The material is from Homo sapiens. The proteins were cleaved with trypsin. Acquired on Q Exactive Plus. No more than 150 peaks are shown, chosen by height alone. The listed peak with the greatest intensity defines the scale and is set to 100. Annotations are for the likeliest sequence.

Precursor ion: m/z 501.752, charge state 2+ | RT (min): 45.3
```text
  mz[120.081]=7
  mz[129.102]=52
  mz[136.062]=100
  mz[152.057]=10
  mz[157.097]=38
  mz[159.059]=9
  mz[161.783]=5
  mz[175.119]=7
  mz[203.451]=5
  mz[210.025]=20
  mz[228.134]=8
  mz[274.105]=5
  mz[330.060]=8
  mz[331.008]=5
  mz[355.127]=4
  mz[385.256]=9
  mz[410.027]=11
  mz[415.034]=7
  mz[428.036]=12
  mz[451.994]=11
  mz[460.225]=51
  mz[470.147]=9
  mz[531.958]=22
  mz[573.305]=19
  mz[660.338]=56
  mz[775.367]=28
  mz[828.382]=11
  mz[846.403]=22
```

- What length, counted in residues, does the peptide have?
  9 residues in total.

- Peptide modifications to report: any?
  Yes; carbamylation on the N-terminus.

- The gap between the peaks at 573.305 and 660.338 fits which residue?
  Measured gap 87.033 versus residue mass 87.032: a match to serine (S).

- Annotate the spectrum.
  m/z 175.119: y1 +R
m/z 460.225: y4 +GNN
m/z 573.305: y5 +I
m/z 660.338: y6 +S
m/z 775.367: y7 +D
m/z 846.403: y8 +A
m/z 157.097: b1 +(+43.01)-I
m/z 228.134: b2 +A
m/z 828.382: b8
m/z 129.102: a1
m/z 274.105: internal ADS

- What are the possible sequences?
  (+43.01)-IADSIGNNR
Match confidence: fairly confident
Close rivals: none in contention

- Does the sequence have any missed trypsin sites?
  No missed sites.

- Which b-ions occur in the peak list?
  b1, b2 and b8.

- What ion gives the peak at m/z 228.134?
  The peak at m/z 228.134 is the ion b2, which here means the first 2 residues (IA), charge 1+.

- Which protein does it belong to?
  Protein NEDD1 (NEDD1, Q8NHV4), residues 571 to 579.